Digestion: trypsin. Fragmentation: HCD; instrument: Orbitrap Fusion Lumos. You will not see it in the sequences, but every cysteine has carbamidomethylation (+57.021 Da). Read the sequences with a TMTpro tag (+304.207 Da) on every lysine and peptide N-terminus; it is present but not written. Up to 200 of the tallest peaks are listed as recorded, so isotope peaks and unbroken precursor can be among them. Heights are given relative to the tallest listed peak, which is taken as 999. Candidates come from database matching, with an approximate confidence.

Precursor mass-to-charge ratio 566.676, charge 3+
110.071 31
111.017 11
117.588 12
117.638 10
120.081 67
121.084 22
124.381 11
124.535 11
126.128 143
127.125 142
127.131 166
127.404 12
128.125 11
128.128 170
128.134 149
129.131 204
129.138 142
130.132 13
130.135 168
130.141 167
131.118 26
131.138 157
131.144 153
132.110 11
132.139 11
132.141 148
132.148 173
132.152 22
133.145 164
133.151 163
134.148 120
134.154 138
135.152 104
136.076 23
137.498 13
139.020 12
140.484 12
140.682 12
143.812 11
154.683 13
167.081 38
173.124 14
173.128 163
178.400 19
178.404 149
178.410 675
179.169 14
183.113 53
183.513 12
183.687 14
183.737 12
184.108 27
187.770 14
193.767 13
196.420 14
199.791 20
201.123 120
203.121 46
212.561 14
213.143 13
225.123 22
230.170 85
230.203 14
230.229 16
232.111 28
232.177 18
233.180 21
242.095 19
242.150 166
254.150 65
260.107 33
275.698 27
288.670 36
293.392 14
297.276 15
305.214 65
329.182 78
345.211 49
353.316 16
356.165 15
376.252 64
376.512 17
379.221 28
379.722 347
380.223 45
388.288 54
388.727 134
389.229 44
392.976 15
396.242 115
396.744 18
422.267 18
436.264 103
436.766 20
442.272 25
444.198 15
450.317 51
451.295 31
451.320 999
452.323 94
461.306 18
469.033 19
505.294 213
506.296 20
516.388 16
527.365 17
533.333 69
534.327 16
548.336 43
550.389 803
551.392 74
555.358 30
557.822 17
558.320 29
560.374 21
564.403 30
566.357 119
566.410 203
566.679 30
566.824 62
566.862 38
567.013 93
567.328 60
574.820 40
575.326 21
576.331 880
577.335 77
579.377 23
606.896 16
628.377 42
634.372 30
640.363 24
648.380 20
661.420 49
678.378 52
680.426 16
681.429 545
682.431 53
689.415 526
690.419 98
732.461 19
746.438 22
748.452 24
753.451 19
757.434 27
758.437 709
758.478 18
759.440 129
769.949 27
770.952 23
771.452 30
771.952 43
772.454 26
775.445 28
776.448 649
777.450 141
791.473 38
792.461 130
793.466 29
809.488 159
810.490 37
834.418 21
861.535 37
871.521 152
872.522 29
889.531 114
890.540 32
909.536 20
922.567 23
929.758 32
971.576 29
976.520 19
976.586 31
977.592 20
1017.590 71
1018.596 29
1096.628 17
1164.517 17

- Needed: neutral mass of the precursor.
  From (m/z − 1.00728) × 3 we get 1697.006 Da.

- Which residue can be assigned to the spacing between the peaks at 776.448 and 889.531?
  It works out to 113.083, which fits leucine or isoleucine (L/I) (residue mass 113.084).

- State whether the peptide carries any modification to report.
  None to report.

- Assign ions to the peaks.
  451.320  y1
576.331  b3
550.389  y2
758.437  b5-H2O
776.448  b5
681.429  y3
689.415  b4
505.294  b2
129.131  reporter ion
132.148  reporter ion
128.128  reporter ion
130.135  reporter ion
130.141  reporter ion
127.131  reporter ion
242.150  internal LQ
133.145  reporter ion
133.151  reporter ion
173.128  internal IS-CO
809.488  y4
131.138  reporter ion
131.144  reporter ion
871.521  b6-H2O
128.134  reporter ion
132.141  reporter ion
126.128  reporter ion
127.125  reporter ion
129.138  reporter ion
777.450  b5 iso1
134.154  reporter ion
792.461  y4-NH3
759.440  b5-H2O iso1
201.123  internal IS
134.148  reporter ion
889.531  b6
135.152  reporter ion
690.419  b4 iso1
452.323  y1 iso1
329.182  internal SLQ
577.335  b3 iso1
551.392  y2 iso1
1017.590  b7
305.214  intact tag
376.252  b1
682.431  y3 iso1
183.113  internal IS-H2O
661.420  a4
548.336  a3
791.473  y4-H2O
810.490  y4 iso1
861.535  a6
260.107  internal QM
890.540  b6 iso1
566.679  precursor+++
1018.596  b7 iso1
558.320  b3-H2O
872.522  b6-H2O iso1
793.466  y4-NH3 iso1
232.111  internal QM-CO
275.698  y2++
748.452  a5
922.567  y5
132.152  reporter ion
506.296  b2 iso1
130.132  reporter ion
132.139  reporter ion
128.125  reporter ion

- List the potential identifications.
  - AEAISLQMVK, 99%

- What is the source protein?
  TBC1 domain family member 15 (TBC1D15, Q8TC07), residues 607 to 616.

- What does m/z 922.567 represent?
  Ion: y5. m/z: 922.567. Corresponds to the last 5 residues (LQMVK), charge 1+.

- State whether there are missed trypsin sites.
  Count: 0.